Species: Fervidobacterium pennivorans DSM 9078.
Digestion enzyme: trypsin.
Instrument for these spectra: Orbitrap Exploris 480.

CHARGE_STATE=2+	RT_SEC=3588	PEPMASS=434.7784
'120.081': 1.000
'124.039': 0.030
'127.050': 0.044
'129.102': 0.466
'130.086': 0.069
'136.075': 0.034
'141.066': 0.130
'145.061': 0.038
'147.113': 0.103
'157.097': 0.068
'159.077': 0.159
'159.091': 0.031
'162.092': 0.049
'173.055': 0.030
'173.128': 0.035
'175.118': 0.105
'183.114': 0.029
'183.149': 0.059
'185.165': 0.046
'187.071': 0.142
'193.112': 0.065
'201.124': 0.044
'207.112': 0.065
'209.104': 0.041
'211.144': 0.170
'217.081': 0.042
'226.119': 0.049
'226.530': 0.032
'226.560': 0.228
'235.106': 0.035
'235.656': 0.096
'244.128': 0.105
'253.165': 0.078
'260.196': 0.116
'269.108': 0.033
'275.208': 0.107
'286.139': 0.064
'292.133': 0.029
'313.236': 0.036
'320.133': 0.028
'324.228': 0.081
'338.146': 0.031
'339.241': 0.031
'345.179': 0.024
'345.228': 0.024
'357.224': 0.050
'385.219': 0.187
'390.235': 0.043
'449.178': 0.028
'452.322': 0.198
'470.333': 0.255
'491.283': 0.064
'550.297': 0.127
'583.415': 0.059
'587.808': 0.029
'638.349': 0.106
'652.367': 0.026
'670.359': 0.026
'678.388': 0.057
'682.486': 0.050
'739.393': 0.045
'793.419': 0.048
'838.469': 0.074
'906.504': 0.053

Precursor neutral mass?
Multiplying (m/z − 1.00728) by 2 gives a neutral mass of 867.542 Da.

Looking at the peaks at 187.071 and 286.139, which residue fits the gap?
The observed gap, 99.068, agrees with the residue mass of valine (V), 99.068.

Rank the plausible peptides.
{"GEVIPLIK": "confident, 98%"}

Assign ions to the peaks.
y(1) = 147.113; y(2) = 260.196; y(4) = 470.333; y(5) = 583.415; y(6) = 682.486; b(2) = 187.071; b(3) = 286.139; y(1)-H2O = 129.102; y(1)-NH3 = 130.086; y(4)-H2O = 452.322; a(2) = 159.077
Probably mixed in: FSGVASLFTDKK/3 at m/z 433.90, with b(2) = 235.106; y(2) = 275.208; y(3) = 390.235; y(4) = 491.283; y(5) = 638.349; y(7) = 838.469